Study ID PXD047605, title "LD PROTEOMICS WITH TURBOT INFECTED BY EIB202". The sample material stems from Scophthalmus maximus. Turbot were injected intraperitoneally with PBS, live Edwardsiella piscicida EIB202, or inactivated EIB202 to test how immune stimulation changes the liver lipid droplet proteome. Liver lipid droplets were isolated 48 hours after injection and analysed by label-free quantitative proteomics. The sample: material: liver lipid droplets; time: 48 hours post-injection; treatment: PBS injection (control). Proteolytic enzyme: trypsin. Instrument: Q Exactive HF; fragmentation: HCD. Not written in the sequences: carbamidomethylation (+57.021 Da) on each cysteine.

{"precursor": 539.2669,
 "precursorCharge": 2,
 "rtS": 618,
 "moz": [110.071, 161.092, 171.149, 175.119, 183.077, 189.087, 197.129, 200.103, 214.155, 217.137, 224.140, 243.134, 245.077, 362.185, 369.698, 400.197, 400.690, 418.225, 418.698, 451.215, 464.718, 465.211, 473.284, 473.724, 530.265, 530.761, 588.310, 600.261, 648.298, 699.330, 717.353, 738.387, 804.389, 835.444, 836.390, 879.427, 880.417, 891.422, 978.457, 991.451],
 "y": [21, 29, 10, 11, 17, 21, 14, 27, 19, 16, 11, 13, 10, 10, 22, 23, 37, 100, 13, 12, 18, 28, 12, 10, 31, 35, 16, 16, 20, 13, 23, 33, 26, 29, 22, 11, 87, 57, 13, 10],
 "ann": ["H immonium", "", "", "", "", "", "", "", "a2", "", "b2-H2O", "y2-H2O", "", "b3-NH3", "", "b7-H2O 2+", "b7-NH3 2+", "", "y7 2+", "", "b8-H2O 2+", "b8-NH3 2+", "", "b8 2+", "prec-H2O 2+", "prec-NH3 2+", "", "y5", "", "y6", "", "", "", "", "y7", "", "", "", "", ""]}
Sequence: QLHVSHDEL
How sure: highly likely, 90%
PTMs: none; Molecular formula: C46H72N14O16; Theoretical neutral mass: 1076.5251 Da; Mass error: -5.4 ppm; Intensity explained: 34%; Backbone bonds with an ion: 4 of 8; Protein match: Reticulocalbin-3 (RCN2, A0A8D3B2Z9); Observed mass: 1076.519 Da; Order not fixed by the main ion series: Q1-L2, S5-E8
Likely also present: AQYEDIANR (2+), giving y1 175.119, b2 200.103, y4 473.284, y5 588.310, y6 717.353, y7 880.417